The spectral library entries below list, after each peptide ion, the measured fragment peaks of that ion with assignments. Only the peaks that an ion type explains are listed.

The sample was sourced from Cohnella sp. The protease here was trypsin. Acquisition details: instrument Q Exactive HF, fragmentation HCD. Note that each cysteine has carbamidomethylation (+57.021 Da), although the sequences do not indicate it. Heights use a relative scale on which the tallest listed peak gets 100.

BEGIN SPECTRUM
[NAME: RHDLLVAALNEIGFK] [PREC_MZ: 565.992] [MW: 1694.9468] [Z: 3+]
Peak | mass/charge | norm. int. | Annotation
1 | 110.072 | 12 | imm. H
2 | 120.081 | 37 | imm. F
3 | 129.103 | 15 | y1-H2O
4 | 143.118 | 11 | internal VA-CO
5 | 147.114 | 20 | y1
6 | 171.114 | 15 | internal VA
7 | 215.139 | 25 | internal EI-CO
8 | 225.124 | 10 | internal EI-H2O
9 | 242.151 | 9 | internal VAA
10 | 243.135 | 11 | internal EI
11 | 261.644 | 20 | b4^2
12 | 318.187 | 25 | b5^2
13 | 345.189 | 10 | y6-H2O^2
14 | 351.203 | 18 | y3
15 | 367.720 | 26 | b6^2
16 | 403.239 | 31 | b7^2
17 | 409.196 | 15 | b3
18 | 438.753 | 10 | b8^2
19 | 464.289 | 11 | y4
20 | 522.277 | 56 | b4
21 | 522.788 | 27 | y10-NH3^2
22 | 593.326 | 16 | y5
23 | 635.364 | 100 | b5
24 | 692.896 | 11 | b13-H2O^2
25 | 707.372 | 39 | y6
26 | 734.435 | 31 | b6
27 | 805.468 | 14 | b7
28 | 820.459 | 31 | y7
29 | 876.502 | 18 | b8
30 | 891.492 | 32 | y8
31 | 962.532 | 41 | y9
32 | 1044.572 | 14 | y10-NH3
END SPECTRUM
Posterior probability: 99%

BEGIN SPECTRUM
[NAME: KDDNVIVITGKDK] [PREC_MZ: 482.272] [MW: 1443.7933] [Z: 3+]
Peak | mass/charge | norm. int. | Annotation
1 | 129.102 | 96 | y1-H2O
2 | 130.086 | 30 | y1-NH3
3 | 147.113 | 40 | y1
4 | 226.119 | 12 | b2-H2O
5 | 262.138 | 11 | y2
6 | 331.198 | 9 | y6^2
7 | 402.198 | 12 | internal TGKD
8 | 447.257 | 30 | y4
9 | 456.174 | 12 | b4-NH3
10 | 548.304 | 87 | y5
11 | 555.241 | 33 | b5-NH3
12 | 572.268 | 100 | b5
13 | 661.388 | 66 | y6
14 | 668.324 | 9 | b6-NH3
15 | 685.355 | 47 | b6
16 | 760.458 | 60 | y7
17 | 767.401 | 9 | b7-NH3
18 | 784.415 | 41 | b7
END SPECTRUM
Posterior probability: 99%

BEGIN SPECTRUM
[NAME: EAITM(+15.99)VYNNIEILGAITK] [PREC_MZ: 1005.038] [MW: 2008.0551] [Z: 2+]
Peak | mass/charge | norm. int. | Annotation
1 | 129.102 | 14 | y1-H2O
2 | 136.077 | 16 | imm. Y
3 | 147.114 | 18 | y1
4 | 201.087 | 25 | b2
5 | 229.093 | 33 | internal NN
6 | 231.078 | 9 | internal TM(+15.99)-H2O
7 | 248.161 | 30 | y2
8 | 249.091 | 24 | internal TM(+15.99)
9 | 314.170 | 10 | b3
10 | 348.160 | 19 | internal TM(+15.99)V
11 | 361.245 | 19 | y3
12 | 397.210 | 17 | b4-H2O
13 | 415.221 | 10 | b4
14 | 432.284 | 13 | y4
15 | 489.304 | 45 | y5
16 | 544.244 | 23 | b5-H2O
17 | 562.255 | 21 | b5
18 | 597.326 | 11 | b6-CH4SO
19 | 602.386 | 41 | y6
20 | 643.311 | 17 | b6-H2O
21 | 661.324 | 21 | b6
22 | 715.471 | 19 | y7
23 | 844.521 | 37 | y8
24 | 973.038 | 13 | precursor-CH4SO^2
25 | 1071.629 | 30 | y10
26 | 1185.691 | 47 | y11
27 | 1331.709 | 10 | y12-NH3
28 | 1348.749 | 100 | y12
29 | 1447.816 | 47 | y13
30 | 1594.854 | 12 | y14
31 | 1695.901 | 13 | y15
END SPECTRUM
Posterior probability: 99%

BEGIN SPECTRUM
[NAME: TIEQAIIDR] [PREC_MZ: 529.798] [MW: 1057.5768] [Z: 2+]
Peak | mass/charge | norm. int. | Annotation
1 | 101.071 | 7 | imm. Q
2 | 102.056 | 5 | imm. E
3 | 175.119 | 16 | y1
4 | 187.144 | 100 | a2
5 | 197.129 | 3 | b2-H2O
6 | 215.139 | 29 | b2
7 | 290.146 | 5 | y2
8 | 403.230 | 11 | y3
9 | 516.318 | 9 | y4
10 | 587.354 | 15 | y5
11 | 698.379 | 4 | y6-NH3
12 | 715.407 | 15 | y6
13 | 826.438 | 5 | y7-H2O
14 | 844.452 | 46 | y7
END SPECTRUM
Posterior probability: 99%

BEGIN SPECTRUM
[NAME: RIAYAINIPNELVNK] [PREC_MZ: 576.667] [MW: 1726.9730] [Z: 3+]
Peak | mass/charge | norm. int. | Annotation
1 | 102.055 | 6 | imm. E
2 | 129.103 | 28 | y1-H2O
3 | 130.087 | 5 | y1-NH3
4 | 136.076 | 18 | imm. Y
5 | 147.113 | 11 | y1
6 | 157.134 | 5 | internal IA-CO
7 | 185.129 | 4 | internal IA
8 | 200.140 | 10 | internal IN-CO
9 | 212.104 | 9 | internal PN
10 | 228.135 | 14 | internal IN
11 | 244.093 | 4 | internal NE
12 | 261.158 | 18 | y2
13 | 288.169 | 6 | b5^2
14 | 299.172 | 6 | internal AIN
15 | 341.146 | 16 | internal PNE
16 | 360.225 | 8 | y3
17 | 407.227 | 33 | y7^2
18 | 454.230 | 19 | internal IPNE
19 | 458.274 | 4 | b8^2
20 | 473.309 | 6 | y4
21 | 504.294 | 8 | b4
22 | 553.303 | 11 | internal PNELV
23 | 602.346 | 6 | y5
24 | 667.344 | 5 | internal PNELVN
25 | 688.417 | 33 | b6
26 | 716.395 | 11 | y6
27 | 774.463 | 7 | a7
28 | 796.423 | 6 | y7-NH3
29 | 802.458 | 100 | b7
30 | 813.448 | 93 | y7
31 | 887.550 | 16 | a8
32 | 915.544 | 12 | b8
33 | 926.528 | 4 | y8
34 | 1040.571 | 6 | y9
END SPECTRUM
Posterior probability: 99%